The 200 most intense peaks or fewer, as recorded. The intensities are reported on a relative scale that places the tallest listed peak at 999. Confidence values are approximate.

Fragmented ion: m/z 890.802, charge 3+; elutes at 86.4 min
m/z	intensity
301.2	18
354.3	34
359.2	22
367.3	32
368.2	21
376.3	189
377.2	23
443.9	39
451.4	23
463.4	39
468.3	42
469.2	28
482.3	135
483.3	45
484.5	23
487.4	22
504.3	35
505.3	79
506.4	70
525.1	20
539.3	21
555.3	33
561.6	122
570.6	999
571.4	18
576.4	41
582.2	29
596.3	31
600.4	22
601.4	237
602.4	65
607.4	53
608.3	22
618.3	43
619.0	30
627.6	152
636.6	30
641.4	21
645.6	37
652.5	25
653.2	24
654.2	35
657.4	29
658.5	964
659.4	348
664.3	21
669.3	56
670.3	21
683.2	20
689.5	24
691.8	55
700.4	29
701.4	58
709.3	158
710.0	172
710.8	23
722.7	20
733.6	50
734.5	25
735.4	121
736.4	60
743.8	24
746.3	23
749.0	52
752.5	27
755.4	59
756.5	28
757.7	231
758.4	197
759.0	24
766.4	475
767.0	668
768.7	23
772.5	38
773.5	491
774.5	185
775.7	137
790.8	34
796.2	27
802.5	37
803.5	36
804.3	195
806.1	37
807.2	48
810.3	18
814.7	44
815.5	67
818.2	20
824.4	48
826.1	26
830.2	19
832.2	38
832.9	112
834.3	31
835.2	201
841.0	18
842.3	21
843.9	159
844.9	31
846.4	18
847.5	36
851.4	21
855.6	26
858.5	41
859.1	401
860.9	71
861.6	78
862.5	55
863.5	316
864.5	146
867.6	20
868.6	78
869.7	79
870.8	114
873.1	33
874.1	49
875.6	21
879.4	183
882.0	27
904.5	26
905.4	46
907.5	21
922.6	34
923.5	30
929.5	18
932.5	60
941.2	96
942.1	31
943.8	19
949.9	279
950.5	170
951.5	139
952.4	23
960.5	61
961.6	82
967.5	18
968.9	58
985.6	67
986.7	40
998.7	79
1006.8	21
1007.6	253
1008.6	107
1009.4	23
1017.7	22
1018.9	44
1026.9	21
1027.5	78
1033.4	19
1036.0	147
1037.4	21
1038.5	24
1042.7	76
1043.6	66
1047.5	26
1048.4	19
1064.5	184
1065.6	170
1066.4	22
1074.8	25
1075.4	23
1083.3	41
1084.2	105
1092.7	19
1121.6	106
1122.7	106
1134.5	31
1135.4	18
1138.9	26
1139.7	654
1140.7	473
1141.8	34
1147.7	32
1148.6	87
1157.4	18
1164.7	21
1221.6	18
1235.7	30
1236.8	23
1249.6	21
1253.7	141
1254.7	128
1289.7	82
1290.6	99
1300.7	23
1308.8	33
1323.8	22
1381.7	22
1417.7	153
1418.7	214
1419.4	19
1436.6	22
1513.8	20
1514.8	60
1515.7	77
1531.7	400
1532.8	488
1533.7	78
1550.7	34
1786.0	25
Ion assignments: 376.3: y1, 504.3: y2, 601.4: y3, 658.5: y4, 773.5: y5, 985.6: y7, 1042.7: y8, 1139.7: y9, 570.6: y9^2, 1253.7: y10, 627.6: y10^2, 1381.7: y11, 804.3: y13^2, 832.9: y14^2, 904.5: y16^2, 359.2: b1, 607.4: b3, 664.3: b4, 735.4: b5, 863.5: b6, 950.5: b7, 1007.6: b8, 1064.5: b9, 1289.7: b11, 1417.7: b12, 709.3: b12^2, 1531.7: b13, 766.4: b13^2, 843.9: b15^2, 949.9: b17^2, 1036.0: b19^2, 1084.2: b20^2, 868.6: y6-H2O, 1121.6: y9-H2O, 932.5: b7-H2O, 377.2: y1 iso1, 602.4: y3 iso1, 608.3: b3 iso1, 659.4: y4 iso1, 736.4: b5 iso1, 774.5: y5 iso1, 864.5: b6 iso1, 986.7: y7 iso1, 1008.6: b8 iso1, 1140.7: y9 iso1, 1254.7: y10 iso1
Match: (+229.16)-EFTGAQSGGPQQNPGVLDGPQK(+229.16) [99%]
Modifications: a TMT 6/10/11-plex tag on the N-terminus and a TMT 6/10/11-plex tag on K22
Chemical formula: C110[13C]8H186N30[15N]2O38
Calculated mass: 2669.3815 Da
Share of listed intensity explained: 52%
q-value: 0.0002
Species: Homo sapiens

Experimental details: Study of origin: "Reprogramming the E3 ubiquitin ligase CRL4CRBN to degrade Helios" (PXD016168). This one is from Homo sapiens. Sample details: run type: fraction series; strain: Jurkat; material: cells; health: T-cell acute lymphoblastic leukemia cell line; time: 4 hours; tmt channels: vehicle (DMSO) x3, ALV1 1 µM, ALV2 1 µM; fraction: 23. Protease used: trypsin. Fragmentation by CID; spectra measured on Orbitrap Fusion Lumos. Fragment tolerance: 0.5 m/z.